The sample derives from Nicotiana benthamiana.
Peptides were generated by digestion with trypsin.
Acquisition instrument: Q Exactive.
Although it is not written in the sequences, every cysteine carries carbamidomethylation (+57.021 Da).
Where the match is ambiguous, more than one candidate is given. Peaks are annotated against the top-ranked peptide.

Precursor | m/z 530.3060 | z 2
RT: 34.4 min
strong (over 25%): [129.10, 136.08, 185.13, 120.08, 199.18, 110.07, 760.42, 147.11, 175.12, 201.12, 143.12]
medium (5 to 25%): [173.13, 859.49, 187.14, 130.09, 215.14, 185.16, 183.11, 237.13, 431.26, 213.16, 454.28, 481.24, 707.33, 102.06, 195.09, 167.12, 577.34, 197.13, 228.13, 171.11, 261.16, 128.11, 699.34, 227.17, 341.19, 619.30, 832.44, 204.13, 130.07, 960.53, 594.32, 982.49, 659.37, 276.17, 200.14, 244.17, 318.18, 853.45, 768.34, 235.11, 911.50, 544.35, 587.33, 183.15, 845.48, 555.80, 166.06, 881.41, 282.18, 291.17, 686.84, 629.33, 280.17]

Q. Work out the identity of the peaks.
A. y1 (147.11); y2 (204.13); y3 (261.16); y4 (318.18); y5 (431.26); y7 (659.37); y8 (760.42); y9 (859.49); y10 (960.53); b2 (201.12); y1-H2O (129.10); y1-NH3 (130.09); b2-H2O (183.11); b3-H2O (282.18); a2 (173.13); internal LGG (228.13); immonium E (102.06)

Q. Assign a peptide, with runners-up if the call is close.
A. VTVTEVLGGGK, 99%

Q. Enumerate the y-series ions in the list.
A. y1, y2, y3, y4, y5, y7, y8, y9 and y10.

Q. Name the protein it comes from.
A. Ribonuclease (LOC104247142, A0A1U7YQ94, Nicotiana sylvestris), residues 737 to 747; the same sequence is also encoded elsewhere (other genes: 6).

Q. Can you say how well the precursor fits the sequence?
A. Referenced to the computed m/z of 530.3059, the error is +0.3 ppm.